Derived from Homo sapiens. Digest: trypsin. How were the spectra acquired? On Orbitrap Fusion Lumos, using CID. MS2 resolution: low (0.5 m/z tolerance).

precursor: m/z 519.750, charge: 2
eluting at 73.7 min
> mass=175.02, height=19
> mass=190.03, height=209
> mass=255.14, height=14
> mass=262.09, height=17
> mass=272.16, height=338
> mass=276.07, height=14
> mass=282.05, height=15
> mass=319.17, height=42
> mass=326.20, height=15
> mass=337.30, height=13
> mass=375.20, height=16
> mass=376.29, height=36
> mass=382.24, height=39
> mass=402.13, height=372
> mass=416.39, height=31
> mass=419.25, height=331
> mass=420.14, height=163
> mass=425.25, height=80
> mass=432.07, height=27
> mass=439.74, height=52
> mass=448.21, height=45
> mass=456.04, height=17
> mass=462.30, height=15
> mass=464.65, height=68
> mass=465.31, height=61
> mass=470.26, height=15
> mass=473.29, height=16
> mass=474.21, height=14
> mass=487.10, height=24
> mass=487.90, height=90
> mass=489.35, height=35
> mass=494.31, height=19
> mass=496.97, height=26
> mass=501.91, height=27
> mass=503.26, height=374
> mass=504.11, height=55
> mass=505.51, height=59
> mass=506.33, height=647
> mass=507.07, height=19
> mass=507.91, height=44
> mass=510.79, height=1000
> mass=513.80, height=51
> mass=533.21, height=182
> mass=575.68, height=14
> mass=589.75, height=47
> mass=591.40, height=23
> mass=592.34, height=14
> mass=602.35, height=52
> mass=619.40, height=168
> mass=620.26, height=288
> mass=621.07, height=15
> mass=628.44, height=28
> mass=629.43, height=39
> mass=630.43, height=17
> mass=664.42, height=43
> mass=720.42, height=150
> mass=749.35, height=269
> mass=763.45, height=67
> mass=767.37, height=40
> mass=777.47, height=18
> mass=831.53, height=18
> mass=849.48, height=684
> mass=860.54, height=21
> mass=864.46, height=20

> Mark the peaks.
- precursor-H2O(2+), 510.79
- y7, 849.48
- y4, 506.33
- b3-H2O, 402.13
- y2, 272.16
- y3, 419.25
- b5, 620.26
- b6-H2O, 749.35
- b1, 190.03
- b4, 533.21
- y5, 619.40
- b3, 420.14
- y6, 720.42
- y7(2+), 425.25
- b2, 319.17
- b6, 767.37
- y4-NH3, 489.35
- b7, 864.46
- b5 isotope, 621.07

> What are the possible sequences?
* (ac)-M(ox)ETLSFPR: 0.99

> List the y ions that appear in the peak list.
y2, y3, y4, y5, y6 and y7.